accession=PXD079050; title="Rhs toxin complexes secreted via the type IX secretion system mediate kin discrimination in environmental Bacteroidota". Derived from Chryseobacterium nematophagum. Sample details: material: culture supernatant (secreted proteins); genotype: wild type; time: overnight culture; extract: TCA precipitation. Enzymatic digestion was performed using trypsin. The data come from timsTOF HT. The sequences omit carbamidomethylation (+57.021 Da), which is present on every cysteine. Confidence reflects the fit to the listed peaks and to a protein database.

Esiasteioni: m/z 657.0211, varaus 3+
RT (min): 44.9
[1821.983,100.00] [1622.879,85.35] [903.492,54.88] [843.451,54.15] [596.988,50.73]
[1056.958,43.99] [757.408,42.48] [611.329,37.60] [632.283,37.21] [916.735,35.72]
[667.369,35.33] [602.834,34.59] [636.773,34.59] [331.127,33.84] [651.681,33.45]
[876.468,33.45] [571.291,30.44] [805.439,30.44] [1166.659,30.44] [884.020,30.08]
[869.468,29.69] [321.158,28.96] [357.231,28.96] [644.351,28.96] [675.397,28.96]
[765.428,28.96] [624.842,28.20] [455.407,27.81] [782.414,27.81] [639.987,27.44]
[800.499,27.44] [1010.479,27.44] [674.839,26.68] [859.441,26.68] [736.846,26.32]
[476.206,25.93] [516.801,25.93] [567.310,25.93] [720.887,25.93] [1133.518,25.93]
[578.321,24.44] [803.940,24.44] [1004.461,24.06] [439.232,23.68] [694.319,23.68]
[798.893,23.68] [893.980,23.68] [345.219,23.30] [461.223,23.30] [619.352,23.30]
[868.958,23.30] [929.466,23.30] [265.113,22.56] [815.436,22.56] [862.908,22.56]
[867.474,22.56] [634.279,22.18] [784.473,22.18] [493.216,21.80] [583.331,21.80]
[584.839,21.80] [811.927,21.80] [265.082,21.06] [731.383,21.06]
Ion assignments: 800.499 is y7; 583.331 is y10++ +DHI; 675.397 is y12++ +LA; 1622.879 is y15 +ESG; 811.927 is y15++; 1821.983 is y17 +AQ; 476.206 is b4; 867.474 is y16-NH3++
Plausible peptides:
* FAQESGLADHIILLDAQK	good, 90%
Elemental formula: C88H141N23O28
Explained intensity: 17%
Bond coverage: 6 of 17
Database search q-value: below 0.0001
Neutral mass: 1968.041 Da
Order not fixed by the main ion series: A2-Q3, S5-G6, L7-A8, D9-I11, I12-K18